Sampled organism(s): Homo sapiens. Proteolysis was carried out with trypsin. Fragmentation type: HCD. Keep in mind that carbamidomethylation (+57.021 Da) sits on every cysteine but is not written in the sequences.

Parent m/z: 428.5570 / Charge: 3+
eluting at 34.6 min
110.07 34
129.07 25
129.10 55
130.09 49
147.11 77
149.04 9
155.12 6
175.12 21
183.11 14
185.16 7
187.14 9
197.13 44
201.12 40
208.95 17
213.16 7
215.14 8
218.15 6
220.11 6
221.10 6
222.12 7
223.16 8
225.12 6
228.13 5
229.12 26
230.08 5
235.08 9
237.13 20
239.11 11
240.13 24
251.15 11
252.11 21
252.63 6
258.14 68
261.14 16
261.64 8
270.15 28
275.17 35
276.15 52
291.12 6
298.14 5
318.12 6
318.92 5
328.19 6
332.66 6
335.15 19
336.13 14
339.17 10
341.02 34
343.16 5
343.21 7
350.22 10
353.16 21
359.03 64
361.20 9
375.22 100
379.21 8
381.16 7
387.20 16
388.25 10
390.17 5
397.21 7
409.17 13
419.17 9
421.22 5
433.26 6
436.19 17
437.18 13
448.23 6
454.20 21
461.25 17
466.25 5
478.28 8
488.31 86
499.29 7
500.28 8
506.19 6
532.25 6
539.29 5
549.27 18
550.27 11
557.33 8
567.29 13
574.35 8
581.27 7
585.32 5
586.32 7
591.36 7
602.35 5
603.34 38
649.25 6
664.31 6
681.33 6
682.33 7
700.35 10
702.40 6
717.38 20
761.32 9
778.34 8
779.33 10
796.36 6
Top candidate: TNHTLNN[Deamidated]LVEK - 90%; alternatively TNHTLN[Deamidated]NLVEK - 5%
Same sequence; the site is what is uncertain.
Elemental formula: C54H90N16O20
Matched intensity: 59%
Bond coverage: 8 of 10
Protein match: E3 ubiquitin-protein ligase TRIM35 (TRIM35, Q9UPQ4)
Observed mass: 1282.649 Da
Order taken from the database: T1-H3
Peak assignments for the leading candidate: 147.11 [y1]; 276.15 [y2]; 375.22 [y3]; 488.31 [y4]; 603.34 [y5]; 717.38 [y6]; 353.16 [b3]; 454.20 [b4]; 567.29 [b5]; 681.33 [b6]; 796.36 [b7]; 129.10 [y1-H2O]; 130.09 [y1-NH3]; 258.14 [y2-H2O]; 585.32 [y5-H2O]; 700.35 [y6-NH3]; 335.15 [b3-H2O]; 336.13 [b3-NH3]; 436.19 [b4-H2O]; 437.18 [b4-NH3]; 549.27 [b5-H2O]; 664.31 [b6-NH3]; 332.66 [b6-NH3++]; 779.33 [b7-NH3]; 390.17 [b7-NH3++]; 539.29 [a5]; 185.16 [LV-CO internal]; 187.14 [TL-CO internal]; 197.13 [TL-H2O internal]; 201.12 [N[Deamidated]L-CO internal]; 213.16 [LV internal]; 215.14 [TL internal]; 221.10 [HT-H2O internal]; 228.13 [LN internal]; 229.12 [N[Deamidated]L internal]; 230.08 [NN[Deamidated] internal]; 239.11 [HT internal]; 252.11 [NH internal]; 328.19 [N[Deamidated]LV internal]; 343.16 [LNN[Deamidated] internal]; 110.07 [imm. H]